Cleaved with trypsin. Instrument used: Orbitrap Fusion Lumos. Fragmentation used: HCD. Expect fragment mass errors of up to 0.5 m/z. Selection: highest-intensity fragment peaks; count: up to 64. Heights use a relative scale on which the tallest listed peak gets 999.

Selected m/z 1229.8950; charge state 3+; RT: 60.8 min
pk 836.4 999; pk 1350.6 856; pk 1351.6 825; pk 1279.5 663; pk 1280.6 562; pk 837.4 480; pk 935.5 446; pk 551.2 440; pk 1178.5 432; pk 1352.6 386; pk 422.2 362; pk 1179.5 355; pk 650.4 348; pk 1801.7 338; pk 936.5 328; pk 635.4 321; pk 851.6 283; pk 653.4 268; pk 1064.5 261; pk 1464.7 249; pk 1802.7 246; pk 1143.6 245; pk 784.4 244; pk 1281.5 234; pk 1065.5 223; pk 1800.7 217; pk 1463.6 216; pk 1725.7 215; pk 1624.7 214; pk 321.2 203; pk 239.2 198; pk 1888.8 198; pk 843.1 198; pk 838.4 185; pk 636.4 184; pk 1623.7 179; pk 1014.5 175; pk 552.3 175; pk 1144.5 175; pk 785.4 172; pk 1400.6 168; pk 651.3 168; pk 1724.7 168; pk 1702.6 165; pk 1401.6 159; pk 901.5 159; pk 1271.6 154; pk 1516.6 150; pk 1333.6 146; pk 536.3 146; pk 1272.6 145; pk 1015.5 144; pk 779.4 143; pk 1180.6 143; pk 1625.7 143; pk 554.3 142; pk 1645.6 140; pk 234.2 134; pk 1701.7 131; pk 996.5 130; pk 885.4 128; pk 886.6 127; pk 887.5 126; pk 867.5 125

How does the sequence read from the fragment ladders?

The precursor ion (m/z 1229.8950, charge 3+) has a neutral mass of 3686.663 Da.

Take water plus a proton (19.018) as the start and read the y series from the C-terminus:
y2 234.2: +215.2 = tentatively K/Q + S, or N + T, order unknown
y3 321.2: +87.0 = S
y4 422.2: +101.0 = T
y5 551.2: +129.0 = E
y6 650.4: +99.2 = V
y7 779.4: +129.0 = E
y8 836.4: +57.0 = G
y9 935.5: +99.1 = V
y10 1064.5: +129.0 = E
y11 1178.5: +114.0 = N
y12 1279.5: +101.0 = T
y13 1350.6: +71.1 = A
y14 1463.6: +113.0 = L/I
y15 1623.7: +160.1 = C(+57.02)
y16 1724.7: +101.0 = T
Last y ion to MH+: 1963.0 = an open gap

b ions, from the N-terminus, starting at a proton (1.007):
b2 239.2: +238.2 = tentatively H + T, order unknown
b ion 554.3: +315.1 = tentatively E + W, order unknown
b ion 653.4: +99.1 = V
b ion 784.4: +131.0 = M
b ion 885.4: +101.0 = T
b ion 1014.5: +129.1 = E
b ion 1143.6: +129.1 = E
b ion 1271.6: +128.0 = K/Q
b ion 1400.6: +129.0 = E
b ion 1701.7: +301.1 = tentatively D + W, order unknown
b ion 1800.7: +99.0 = V

The complement of y 1724.7 lies 163.3 from b 1800.7: Y

What the steps support is [238.2 Da][315.1 Da]VMTEE(K/Q)E[301.1 Da]VYTC(+57.02)LATNEVGEVETS[215.2 Da]; they leave the rest open. Read L as L or I.

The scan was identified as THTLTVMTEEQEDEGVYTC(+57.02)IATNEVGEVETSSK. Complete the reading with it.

238.2 = TH (calculated 238.107)
315.1 = TLT (calculated 315.179)
301.1 = DEG (calculated 301.091)
215.2 = SK (calculated 215.127)
The peptide's calculated mass is 3686.645 Da.

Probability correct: 0.99
Fragment matches: 836.4: y8, 1350.6: y13, 1351.6: y13+i, 1279.5: y12, 1280.6: y12+i, 837.4: y8+i, 935.5: y9, 551.2: y5, 1178.5: y11, 422.2: y4, 1179.5: y11+i, 650.4: y6, 936.5: y9+i, 635.4: b6-H2O, 851.6: b15²⁺, 653.4: b6, 1064.5: y10, 1143.6: b10, 784.4: b7, 1065.5: y10+i, 1800.7: b16, 1463.6: y14, 1725.7: y31²⁺, 1624.7: b29-H2O²⁺, 321.2: y3, 239.2: b2, 1623.7: y15, 1014.5: b9, 552.3: y5+i, 1400.6: b12, 651.3: y6+i, 1724.7: y16, 1702.6: b15+i, 1401.6: b12+i, 1271.6: b11, 1333.6: y13-NH3, 536.3: b5-H2O, 1272.6: b11+i, 1015.5: b9+i, 779.4: y7, 554.3: b5, 234.2: y2, 1701.7: b15, 996.5: b9-H2O, 885.4: b8, 867.5: b8-H2O